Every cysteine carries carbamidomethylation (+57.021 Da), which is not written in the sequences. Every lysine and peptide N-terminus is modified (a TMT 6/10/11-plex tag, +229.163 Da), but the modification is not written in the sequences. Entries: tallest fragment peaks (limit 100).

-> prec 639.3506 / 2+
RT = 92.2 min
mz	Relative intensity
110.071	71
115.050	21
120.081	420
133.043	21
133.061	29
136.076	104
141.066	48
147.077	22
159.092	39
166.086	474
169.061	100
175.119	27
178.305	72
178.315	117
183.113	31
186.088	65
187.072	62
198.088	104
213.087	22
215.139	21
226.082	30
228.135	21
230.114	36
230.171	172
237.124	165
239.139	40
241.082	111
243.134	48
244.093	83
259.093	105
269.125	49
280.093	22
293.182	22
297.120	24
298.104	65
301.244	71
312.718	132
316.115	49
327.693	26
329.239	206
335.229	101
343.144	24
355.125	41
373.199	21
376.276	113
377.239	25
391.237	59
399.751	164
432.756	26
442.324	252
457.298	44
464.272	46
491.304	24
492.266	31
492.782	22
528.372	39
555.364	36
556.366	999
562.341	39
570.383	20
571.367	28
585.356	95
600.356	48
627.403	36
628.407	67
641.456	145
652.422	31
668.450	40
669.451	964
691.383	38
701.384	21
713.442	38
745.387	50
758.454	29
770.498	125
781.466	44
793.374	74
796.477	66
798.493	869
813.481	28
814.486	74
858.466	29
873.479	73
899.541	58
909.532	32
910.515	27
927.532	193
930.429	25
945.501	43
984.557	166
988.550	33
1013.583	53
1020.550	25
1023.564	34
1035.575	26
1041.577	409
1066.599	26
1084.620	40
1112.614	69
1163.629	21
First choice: VLNLEEGGAF
Reliability: confident, 99%
Error: +0.0 ppm
Share of listed intensity explained: 70%
Bond coverage: 9 of 9
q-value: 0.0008
Source protein: Peroxiredoxin-2E, chloroplastic (PRXIIE, Q949U7)
Position in protein: 213-222
Annotated peaks: y1 (166.086), y2 (237.124), b1 (329.239), b2 (442.324), b3 (556.366), b4 (669.451), b5 (798.493), b6 (927.532), b7 (984.557), b8 (1041.577), b9 (1112.614), b4-NH3 (652.422), b5-NH3 (781.466), b6-H2O (909.532), b6-NH3 (910.515), b8-H2O (1023.564), a1 (301.244), a3 (528.372), a4 (641.456), a5 (770.498), a6 (899.541), a8 (1013.583), a9 (1084.620), internal-GG (115.050), internal-EG-H2O (169.061), internal-GGA (186.088), internal-EG (187.072), internal-LE-CO (215.139), internal-EGG-H2O (226.082), internal-LN (228.135), internal-EE-H2O (241.082), internal-LE (243.134), internal-EGG (244.093), internal-EE (259.093), internal-EEG-H2O (298.104), internal-EEG (316.115), imm F (120.081), intact tag (230.171)

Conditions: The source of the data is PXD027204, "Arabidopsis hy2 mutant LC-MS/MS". Origin (species): Arabidopsis thaliana. The study asks how the phytochromobilin synthase gene HY2 takes part in the salt stress response of Arabidopsis. Seedlings of wild type (Col-4) and the hy2 mutant were treated with 200 mM NaCl or water (mock) for 5 h. Proteins were compared by TMT6-labelled quantitative proteomics with peptide pre-fractionation. Cleaved with trypsin. The peptide ions were fragmented by HCD; the mass spectrometer was Orbitrap Fusion Lumos.